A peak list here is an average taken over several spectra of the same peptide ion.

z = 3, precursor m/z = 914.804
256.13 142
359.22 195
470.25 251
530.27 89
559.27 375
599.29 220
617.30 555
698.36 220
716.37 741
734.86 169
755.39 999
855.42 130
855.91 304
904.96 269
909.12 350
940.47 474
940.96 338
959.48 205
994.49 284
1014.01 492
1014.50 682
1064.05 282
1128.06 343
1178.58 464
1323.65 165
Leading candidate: VSSLTEVFAVLEEHFDLAPVPAESR [0.90]
Formula: C124H192N30O40
Explained intensity: 84%
Backbone bonds with an ion: 10 of 24
Residues the ladder does not order: V1-L4, L11-D16, L17-A18, P19-V20, P21-R25
Matched peaks: y5 = 559.27, y7 = 755.39, y9^2+ = 470.25, y15^2+ = 855.42, y16^2+ = 904.96, y17^2+ = 940.47, y18^2+ = 1014.01, y20^2+ = 1128.06, y21^2+ = 1178.58, b6 = 617.30, b7 = 716.37, b18^2+ = 994.49, b3-H2O = 256.13, b6-H2O = 599.29, b7-H2O = 698.36, prec-NH3^3+ = 909.12, y17^2+ isotope = 940.96, y18^2+ isotope = 1014.50

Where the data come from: Source organism: Zea mays. Fragmentation technique: CID.